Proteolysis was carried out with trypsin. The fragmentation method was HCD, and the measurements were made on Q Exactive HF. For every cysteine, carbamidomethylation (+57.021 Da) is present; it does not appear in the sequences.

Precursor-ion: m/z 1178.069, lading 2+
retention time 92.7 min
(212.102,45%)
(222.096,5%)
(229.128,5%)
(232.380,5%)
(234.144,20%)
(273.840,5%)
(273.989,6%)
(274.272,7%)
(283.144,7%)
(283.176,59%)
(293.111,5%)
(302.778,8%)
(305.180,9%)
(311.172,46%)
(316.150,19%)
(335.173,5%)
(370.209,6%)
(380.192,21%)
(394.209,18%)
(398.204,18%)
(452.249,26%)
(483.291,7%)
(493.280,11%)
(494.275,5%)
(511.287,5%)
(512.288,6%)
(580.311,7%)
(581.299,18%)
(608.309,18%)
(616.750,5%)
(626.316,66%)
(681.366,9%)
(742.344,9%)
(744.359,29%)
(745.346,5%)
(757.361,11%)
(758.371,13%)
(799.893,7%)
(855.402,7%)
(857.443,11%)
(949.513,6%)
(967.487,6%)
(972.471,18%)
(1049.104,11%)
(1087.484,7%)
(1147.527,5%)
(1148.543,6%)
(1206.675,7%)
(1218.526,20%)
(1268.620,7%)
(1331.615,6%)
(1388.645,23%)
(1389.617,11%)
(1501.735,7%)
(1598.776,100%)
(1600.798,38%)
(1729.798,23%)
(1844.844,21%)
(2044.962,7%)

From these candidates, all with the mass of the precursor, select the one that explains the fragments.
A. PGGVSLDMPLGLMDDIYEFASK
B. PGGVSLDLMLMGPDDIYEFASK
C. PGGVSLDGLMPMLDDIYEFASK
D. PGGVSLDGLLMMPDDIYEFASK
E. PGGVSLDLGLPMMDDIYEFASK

A.

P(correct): 0.99
Peak assignments: b3 212.102 | y2 234.144 | a4 283.176 | int. YE 293.111 | y3 305.180 | b4 311.172 | int. SLD 316.150 | a5 370.209 | b5-H2O 380.192 | b5 398.204 | y4 452.249 | a6 483.291 | b6-H2O 493.280 | b6 511.287 | int. PLGLM 512.288 | y5 581.299 | b7-H2O 608.309 | b7 626.316 | y6 744.359 | b8 757.361 | y14^2+ 799.893 | y7 857.443 | b10 967.487 | y8 972.471 | y9 1087.484 | y10 1218.526 | b13 1268.620 | y11 1331.615 | y12 1388.645 | y13 1501.735 | y14 1598.776 | y15 1729.798 | y16 1844.844 | y18 2044.962